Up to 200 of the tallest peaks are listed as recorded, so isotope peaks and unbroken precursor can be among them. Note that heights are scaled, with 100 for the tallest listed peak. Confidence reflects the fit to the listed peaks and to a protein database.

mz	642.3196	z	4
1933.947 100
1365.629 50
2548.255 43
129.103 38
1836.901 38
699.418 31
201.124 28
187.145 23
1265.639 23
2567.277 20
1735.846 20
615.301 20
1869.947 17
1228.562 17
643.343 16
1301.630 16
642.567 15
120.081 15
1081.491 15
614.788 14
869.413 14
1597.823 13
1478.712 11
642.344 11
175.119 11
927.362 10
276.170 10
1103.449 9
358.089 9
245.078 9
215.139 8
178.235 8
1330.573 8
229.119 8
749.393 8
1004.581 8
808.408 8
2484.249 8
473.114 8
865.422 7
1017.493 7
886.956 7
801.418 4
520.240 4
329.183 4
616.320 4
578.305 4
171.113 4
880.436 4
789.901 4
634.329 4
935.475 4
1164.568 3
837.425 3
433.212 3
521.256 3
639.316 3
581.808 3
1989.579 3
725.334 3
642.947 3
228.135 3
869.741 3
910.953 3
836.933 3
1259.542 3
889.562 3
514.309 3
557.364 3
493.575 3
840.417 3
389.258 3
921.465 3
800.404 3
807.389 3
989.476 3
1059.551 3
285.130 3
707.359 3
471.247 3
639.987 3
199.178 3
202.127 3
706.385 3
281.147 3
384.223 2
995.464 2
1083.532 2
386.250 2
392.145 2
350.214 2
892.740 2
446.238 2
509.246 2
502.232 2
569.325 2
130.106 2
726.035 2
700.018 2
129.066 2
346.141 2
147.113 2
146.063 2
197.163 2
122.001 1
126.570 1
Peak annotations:
120.081  imm. F
175.119  y1
245.078  b2
281.147  y4-NH3^2
386.250  y3-CH4SO
389.258  int FKL
392.145  b3
433.212  y7^2
493.575  y12^3
502.232  b4-H2O
514.309  y4-CH4SO
520.240  b4
578.305  y4
614.788  y10^2
707.359  y5
801.418  y7-CH4SO
808.408  y6
865.422  y7
921.465  b17-H2O^2
989.476  b9
1017.493  y9-CH4SO
1081.491  y9
1164.568  y10-CH4SO
1228.562  y10
1301.630  y11-CH4SO
1365.629  y11
1478.712  y12
1735.846  y15
1836.901  y16
1869.947  y17-CH4SO
1933.947  y17
Proposed peptides: {"EDFKLPTGTVLHFSEGTEQM[Oxidation]KR": 0.99}
Precursor error: -1.6 ppm | Backbone bonds with an ion: 16 of 21 | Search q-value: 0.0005 | Organism: Trichoplusia ni | Order not shown by the fragments: E1-D2, G8-T9, S14-E15, Q19-K21

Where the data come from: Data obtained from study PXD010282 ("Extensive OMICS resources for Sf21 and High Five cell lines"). Organisms in this study: Spodoptera frugiperda and Trichoplusia ni. Recorded for this sample: strain: High Five; material: cells; extract: tryptic peptides, high pH reversed-phase prefractionated; method: MaxQuant Andromeda peak list, HCD FTMS. Digestion of the proteins employed trypsin. The peak lists were processed by MaxQuant, which moves fragments of known charge to their 1+ m/z.